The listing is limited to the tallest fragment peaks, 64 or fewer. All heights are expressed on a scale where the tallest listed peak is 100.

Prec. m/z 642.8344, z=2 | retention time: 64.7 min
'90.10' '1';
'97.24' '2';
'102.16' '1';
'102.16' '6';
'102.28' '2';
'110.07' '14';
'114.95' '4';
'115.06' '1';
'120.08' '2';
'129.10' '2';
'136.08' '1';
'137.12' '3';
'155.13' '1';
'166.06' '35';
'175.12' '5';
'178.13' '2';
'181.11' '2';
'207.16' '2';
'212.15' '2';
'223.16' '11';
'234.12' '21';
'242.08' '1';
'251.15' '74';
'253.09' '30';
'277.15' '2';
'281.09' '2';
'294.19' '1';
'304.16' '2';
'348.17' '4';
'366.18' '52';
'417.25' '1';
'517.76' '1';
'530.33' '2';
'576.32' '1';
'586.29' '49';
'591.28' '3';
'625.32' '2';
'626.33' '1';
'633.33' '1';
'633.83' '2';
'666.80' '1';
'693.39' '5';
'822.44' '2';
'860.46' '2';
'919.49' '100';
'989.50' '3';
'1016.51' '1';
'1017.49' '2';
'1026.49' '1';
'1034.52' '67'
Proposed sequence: IHDPEYLIER, firm
Precursor error: +2.5 ppm
Intensity explained: 79%
Backbone bonds with an ion: 9 of 9
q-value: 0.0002
Order not fixed by the main ion series: none
Fragment annotation: y1 175.12; y2 304.16; y3 417.25; y4 530.33; y5 693.39; y6 822.44; y7 919.49; y8 1034.52; y8^2 517.76; y9^2 586.29; b2 251.15; b3 366.18; y8-H2O 1016.51; y8-NH3 1017.49; b3-H2O 348.17; a2 223.16; precursor-H2O^2 633.83; internal-HD 253.09; Imm-H 110.07; Imm-Y 136.08

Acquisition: Biological source: Drosophila melanogaster. Sample details: strain: S2R+; material: cells; silac mix: Hakai knockdown (heavy) vs lacZ control knockdown (light), forward. The sample was digested using trypsin. Mass spectrometer Q Exactive Plus, fragmentation HCD.